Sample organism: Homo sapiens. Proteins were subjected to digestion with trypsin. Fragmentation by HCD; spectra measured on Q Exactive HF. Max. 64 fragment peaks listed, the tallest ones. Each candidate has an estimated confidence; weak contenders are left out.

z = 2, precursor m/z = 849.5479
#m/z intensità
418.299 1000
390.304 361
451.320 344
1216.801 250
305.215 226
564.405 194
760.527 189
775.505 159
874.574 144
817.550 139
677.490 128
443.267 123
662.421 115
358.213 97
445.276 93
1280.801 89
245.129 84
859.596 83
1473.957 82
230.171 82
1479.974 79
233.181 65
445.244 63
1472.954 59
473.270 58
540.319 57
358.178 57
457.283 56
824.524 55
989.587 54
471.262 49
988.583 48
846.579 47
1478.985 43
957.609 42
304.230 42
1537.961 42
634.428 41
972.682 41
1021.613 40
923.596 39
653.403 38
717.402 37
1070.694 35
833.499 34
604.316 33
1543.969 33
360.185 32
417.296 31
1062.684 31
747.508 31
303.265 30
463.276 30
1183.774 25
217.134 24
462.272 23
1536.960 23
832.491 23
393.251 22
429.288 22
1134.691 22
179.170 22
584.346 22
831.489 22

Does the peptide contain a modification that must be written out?
Yes, this peptide carries a TMTpro tag on the N-terminus, oxidation on M6 and a TMTpro tag on K9.

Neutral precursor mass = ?
From (m/z − 1.00728) × 2 we get 1697.081 Da.

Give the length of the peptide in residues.
It has 9 residues.

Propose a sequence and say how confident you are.
(tmtpro)-LPFLVM(ox)IIK(tmtpro)
Posterior probability: 99%
Runners-up: none

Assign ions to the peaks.
451.320 = y1, 564.405 = y2, 677.490 = y3, 824.524 = y4, 923.596 = y5, 1280.801 = y8, 418.299 = b1, 662.421 = b3, 775.505 = b4, 874.574 = b5, 1021.613 = b6, 1134.691 = b7, 760.527 = y4-CH4SO, 859.596 = y5-CH4SO, 972.682 = y6-CH4SO, 1216.801 = y8-CH4SO, 957.609 = b6-CH4SO, 1070.694 = b7-CH4SO, 1183.774 = b8-CH4SO, 390.304 = a1, 634.428 = a3, 747.508 = a4, 846.579 = a5, 817.550 = precursor-CH4SO^2, 217.134 = int(PF-CO), 245.129 = int(PF), 358.213 = int(PFL), 457.283 = int(PFLV), 604.316 = int(PFLVM(ox)), 717.402 = int(PFLVM(ox)I), 305.215 = whole tag